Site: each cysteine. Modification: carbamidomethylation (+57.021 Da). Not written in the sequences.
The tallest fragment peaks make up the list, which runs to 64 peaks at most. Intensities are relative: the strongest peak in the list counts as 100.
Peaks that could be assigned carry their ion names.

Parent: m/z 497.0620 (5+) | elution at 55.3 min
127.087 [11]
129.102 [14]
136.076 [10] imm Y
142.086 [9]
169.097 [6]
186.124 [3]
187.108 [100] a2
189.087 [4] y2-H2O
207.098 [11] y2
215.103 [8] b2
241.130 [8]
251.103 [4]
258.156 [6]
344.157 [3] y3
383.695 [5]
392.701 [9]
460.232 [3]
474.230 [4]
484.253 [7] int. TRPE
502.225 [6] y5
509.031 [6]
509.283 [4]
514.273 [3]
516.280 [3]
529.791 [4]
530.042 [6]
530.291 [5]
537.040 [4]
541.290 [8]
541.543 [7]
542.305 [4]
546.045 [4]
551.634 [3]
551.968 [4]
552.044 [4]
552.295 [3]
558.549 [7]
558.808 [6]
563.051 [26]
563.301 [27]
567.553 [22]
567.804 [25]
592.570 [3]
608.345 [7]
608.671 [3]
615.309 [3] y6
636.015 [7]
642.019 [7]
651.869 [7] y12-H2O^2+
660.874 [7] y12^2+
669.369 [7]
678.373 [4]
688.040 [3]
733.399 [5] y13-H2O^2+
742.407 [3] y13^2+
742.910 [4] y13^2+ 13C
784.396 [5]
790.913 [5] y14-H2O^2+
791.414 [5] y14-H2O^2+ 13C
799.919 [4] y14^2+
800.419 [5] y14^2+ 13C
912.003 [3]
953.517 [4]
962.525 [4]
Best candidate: DVTRPEGKDYSVHRLILGTHTS
Estimated confidence: 0.90
PTMs: none | Backbone bonds with an ion: 8 of 21 | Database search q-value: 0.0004 | Protein's organism: Trichoplusia ni | Neutral mass: 2480.274 Da | Residues the ladder does not order: D1-V2, T3-K8, S11-I16, G18-T19, T21-S22

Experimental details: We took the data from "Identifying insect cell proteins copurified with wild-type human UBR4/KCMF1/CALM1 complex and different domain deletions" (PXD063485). Sample from Trichoplusia ni. Sample conditions: strain: High Five cells; material: purified recombinant human UBR4/KCMF1/CALM1 complex with copurified insect proteins; extract: HisTrap affinity and size-exclusion purification. The proteins underwent Asp-N digestion. Measured on Orbitrap Exploris 480 (HCD).